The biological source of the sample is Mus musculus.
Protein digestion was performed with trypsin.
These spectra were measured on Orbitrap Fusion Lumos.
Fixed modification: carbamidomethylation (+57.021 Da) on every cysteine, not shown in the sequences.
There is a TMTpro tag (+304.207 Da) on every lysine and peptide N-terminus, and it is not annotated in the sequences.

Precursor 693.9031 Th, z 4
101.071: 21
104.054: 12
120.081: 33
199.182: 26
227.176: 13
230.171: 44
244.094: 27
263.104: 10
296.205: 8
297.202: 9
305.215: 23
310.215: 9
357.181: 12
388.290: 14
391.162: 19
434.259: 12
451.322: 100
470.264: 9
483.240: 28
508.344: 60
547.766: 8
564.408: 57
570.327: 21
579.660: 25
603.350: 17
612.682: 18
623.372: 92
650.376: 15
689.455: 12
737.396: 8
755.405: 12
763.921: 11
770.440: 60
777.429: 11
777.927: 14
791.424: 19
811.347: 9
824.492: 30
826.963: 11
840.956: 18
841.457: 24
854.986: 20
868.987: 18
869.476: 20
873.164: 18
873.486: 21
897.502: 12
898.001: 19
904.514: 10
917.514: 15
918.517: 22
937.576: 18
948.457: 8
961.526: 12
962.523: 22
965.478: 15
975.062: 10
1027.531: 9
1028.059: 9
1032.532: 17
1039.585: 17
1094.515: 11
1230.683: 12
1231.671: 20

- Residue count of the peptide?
  Residue count: 15.

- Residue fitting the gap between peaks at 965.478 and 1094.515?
  The distance between the peaks is 129.037, which fits the residue mass of glutamate (E), 129.043.

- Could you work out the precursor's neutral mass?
  2771.583 Da. Working: subtract the proton mass 1.00728 from the m/z, then multiply by 4.

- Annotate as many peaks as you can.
  y1 = 451.322; y2 = 564.408; y4 = 824.492; y5 = 937.576; b1 = 434.259; b5 = 965.478; b5^2 = 483.240; b6 = 1094.515; b6^2 = 547.766; b7^2 = 763.921; b9^2 = 868.987; b9^3 = 579.660; b10^2 = 918.517; b10^3 = 612.682; b11^2 = 975.062; b11^3 = 650.376; b12^2 = 1039.585; b5-17 = 948.457; b7-17^2 = 755.405; internal PLV = 310.215; immonium M = 104.054; intact tag = 305.215

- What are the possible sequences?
  EMREDEKPLVLEMLK
Probability: 99%

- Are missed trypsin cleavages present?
  Missed after R3; count 1.

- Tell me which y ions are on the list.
  y1, y2, y4 and y5.

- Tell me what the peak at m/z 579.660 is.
  You are looking at b9^3 at m/z 579.660, which corresponds to the first 9 residues (EMREDEKPL), charge 3+.